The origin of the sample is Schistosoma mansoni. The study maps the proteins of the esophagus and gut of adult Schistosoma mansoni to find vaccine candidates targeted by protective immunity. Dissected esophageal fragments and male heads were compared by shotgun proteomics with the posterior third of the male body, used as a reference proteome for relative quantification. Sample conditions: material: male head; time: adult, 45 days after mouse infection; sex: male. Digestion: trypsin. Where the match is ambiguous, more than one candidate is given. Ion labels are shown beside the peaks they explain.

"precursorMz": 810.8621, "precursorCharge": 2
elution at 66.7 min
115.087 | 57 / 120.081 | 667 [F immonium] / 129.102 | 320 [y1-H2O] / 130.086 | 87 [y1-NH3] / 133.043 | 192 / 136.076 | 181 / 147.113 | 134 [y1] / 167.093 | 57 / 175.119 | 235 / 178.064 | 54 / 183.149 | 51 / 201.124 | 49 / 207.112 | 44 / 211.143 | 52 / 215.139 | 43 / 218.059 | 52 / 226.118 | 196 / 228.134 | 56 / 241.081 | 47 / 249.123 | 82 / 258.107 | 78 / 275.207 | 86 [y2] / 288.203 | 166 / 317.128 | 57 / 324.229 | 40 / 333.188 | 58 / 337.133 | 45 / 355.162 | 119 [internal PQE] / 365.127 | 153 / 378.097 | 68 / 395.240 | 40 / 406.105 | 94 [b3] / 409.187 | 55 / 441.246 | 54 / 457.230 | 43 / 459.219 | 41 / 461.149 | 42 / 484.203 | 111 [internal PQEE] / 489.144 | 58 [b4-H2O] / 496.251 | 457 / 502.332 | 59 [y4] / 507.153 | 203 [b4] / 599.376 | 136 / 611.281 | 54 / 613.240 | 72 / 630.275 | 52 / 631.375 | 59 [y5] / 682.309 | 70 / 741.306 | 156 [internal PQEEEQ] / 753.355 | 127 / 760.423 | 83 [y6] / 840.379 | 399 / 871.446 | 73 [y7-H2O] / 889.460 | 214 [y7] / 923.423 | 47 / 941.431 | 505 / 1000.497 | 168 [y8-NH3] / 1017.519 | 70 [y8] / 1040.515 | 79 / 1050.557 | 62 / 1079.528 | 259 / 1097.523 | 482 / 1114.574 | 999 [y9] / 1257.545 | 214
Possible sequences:
  C(+39.99)DFTPQEEEQVKK (confidence 0.70)
  none of these (confidence 0.30)